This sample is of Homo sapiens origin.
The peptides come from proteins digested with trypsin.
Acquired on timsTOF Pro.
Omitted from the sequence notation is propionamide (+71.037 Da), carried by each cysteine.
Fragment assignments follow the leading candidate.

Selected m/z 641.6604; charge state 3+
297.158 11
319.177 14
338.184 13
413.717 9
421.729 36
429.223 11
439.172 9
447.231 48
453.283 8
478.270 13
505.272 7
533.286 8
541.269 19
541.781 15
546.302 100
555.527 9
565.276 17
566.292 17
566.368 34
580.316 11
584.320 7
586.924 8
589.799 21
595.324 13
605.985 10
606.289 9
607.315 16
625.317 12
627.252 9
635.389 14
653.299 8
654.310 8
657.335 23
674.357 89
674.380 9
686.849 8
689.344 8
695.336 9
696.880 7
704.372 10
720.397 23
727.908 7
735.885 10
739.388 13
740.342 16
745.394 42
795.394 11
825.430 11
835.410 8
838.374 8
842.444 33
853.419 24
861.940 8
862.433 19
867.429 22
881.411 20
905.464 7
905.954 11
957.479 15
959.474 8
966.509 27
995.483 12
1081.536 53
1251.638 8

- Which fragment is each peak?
  319.177 y(3)
447.231 y(4)
546.302 y(5)
674.357 y(6)
745.394 y(7)
842.444 y(8)
421.729 y(8)++
957.479 y(9)
704.372 y(13)++
861.940 y(15)++
653.299 b(5)
740.342 b(6)
853.419 b(7)
966.509 b(8)
1081.536 b(9)
541.269 b(9)++
589.799 b(10)++
625.317 b(11)++
689.344 b(12)++
429.223 y(4)-H2O
657.335 y(6)-NH3
825.430 y(8)-NH3
835.410 b(7)-H2O
297.158 PAQ internal
338.184 HSL internal

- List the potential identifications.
  SIWEHSLLDPAQVQSGR
How sure: very high, 99%